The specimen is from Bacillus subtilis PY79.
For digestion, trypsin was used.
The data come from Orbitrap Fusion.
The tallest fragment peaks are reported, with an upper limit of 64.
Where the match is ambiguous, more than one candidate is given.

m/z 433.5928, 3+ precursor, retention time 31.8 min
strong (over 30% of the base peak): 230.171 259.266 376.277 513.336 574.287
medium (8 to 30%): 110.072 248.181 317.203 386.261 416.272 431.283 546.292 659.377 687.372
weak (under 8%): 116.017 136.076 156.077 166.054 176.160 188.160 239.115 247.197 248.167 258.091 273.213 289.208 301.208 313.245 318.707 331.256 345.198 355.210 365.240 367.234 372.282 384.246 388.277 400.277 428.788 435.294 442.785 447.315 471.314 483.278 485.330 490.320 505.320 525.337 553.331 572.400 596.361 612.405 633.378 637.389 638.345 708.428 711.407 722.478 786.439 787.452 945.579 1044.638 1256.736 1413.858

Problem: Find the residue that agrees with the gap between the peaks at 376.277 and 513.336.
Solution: Spacing 137.059 -> histidine (H), residue mass 137.059.

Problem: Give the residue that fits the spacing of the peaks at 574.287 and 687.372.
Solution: The separation is 113.085, consistent with leucine or isoleucine (L/I) at residue mass 113.084.

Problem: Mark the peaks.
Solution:
imm(H): 110.072
whole tag: 230.171
a(1): 289.208
b(1): 317.203
y(1): 376.277
a(2): 386.261
y(6)-NH3++: 483.278
y(2): 513.336
a(3): 546.292
b(3): 574.287
y(3): 612.405
a(4): 659.377
b(4): 687.372
b(5): 786.439

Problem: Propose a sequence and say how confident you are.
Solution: (tmt)-SPC(cam)IVHK(tmt)
Posterior probability: 99%

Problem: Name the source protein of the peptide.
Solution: Putative aldehyde dehydrogenase YwdH (ywdH, P39616), residues 215 to 221.

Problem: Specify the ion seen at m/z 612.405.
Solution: m/z 612.405: y(3), the last 3 residues (VHK), charge 1+.

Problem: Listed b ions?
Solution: b1, b3, b4 and b5.

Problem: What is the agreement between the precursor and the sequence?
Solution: The deviation from the calculated m/z of 433.5934 is -1.3 ppm.